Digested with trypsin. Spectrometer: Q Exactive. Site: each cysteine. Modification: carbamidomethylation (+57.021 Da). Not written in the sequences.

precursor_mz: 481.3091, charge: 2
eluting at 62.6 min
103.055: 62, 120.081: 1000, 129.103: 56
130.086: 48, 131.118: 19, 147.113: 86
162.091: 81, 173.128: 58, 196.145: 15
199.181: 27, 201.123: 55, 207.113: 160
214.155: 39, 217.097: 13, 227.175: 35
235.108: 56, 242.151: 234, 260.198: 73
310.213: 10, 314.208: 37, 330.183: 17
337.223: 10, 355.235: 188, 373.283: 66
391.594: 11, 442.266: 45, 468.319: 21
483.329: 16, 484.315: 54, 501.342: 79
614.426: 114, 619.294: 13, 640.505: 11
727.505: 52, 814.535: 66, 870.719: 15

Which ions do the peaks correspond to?
* 147.113 = y1
* 260.198 = y2
* 373.283 = y3
* 501.342 = y4
* 614.426 = y5
* 727.505 = y6
* 814.535 = y7
* 235.108 = b2
* 129.103 = y1-H2O
* 130.086 = y1-NH3
* 483.329 = y4-H2O
* 484.315 = y4-NH3
* 217.097 = b2-H2O
* 330.183 = b3-H2O
* 207.113 = a2
* 173.128 = int. SI-CO
* 199.181 = int. IL-CO
* 201.123 = int. SI
* 214.155 = int. LQ-CO
* 227.175 = int. IL
* 242.151 = int. LQ
* 314.208 = int. SIL
* 355.235 = int. ILQ
* 442.266 = int. SILQ
* 468.319 = int. ILQI
* 120.081 = imm. F

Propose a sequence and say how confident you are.
FSILQILK
Chance of being right: 0.99

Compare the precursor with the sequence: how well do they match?
The error is +3.0 ppm, given a calculated m/z of 481.3077.

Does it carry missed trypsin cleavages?
Zero missed sites.

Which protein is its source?
Nucleoside transporter/FeoB GTPase Gate domain-containing protein (TPE_2781, S6A2C5, Treponema pedis), residues 9 to 16.

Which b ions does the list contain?
b2.